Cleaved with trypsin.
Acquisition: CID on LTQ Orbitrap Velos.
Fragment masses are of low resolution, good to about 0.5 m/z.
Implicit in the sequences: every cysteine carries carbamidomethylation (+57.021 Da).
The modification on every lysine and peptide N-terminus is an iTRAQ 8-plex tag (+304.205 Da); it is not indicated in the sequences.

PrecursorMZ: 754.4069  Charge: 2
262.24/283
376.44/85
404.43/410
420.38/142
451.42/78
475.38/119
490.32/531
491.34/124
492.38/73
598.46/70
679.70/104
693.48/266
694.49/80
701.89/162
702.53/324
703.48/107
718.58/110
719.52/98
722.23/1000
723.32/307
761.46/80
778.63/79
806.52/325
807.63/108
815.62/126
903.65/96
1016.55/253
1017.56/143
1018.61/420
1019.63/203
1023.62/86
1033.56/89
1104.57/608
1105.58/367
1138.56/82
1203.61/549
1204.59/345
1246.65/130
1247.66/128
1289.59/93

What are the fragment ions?
y2 +SR: 262.24
y4 +VE: 490.32
y6 +PD: 702.53
y7 +I: 815.62
y8 +W[Dioxidation]: 1033.56
y9 +A: 1104.57
b1 +V: 404.43
b2 +A: 475.38
b3 +W[Dioxidation]: 693.48
b4 +I: 806.52
b5 +P: 903.65
b6 +D: 1018.61
b8 +VE: 1246.65
y8-NH3: 1016.55
a1: 376.44
a4: 778.63
y4 M+1: 491.34
b3 M+1: 694.49
y6 M+1: 703.48
b4 M+1: 807.63
y8-NH3 M+1: 1017.56
b6 M+1: 1019.63
y9 M+1: 1105.58
b8 M+1: 1247.66

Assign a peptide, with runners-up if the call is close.
VAW[Dioxidation]IPDVESR
Match confidence: 0.90

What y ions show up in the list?
y2, y4, y6, y7, y8 and y9.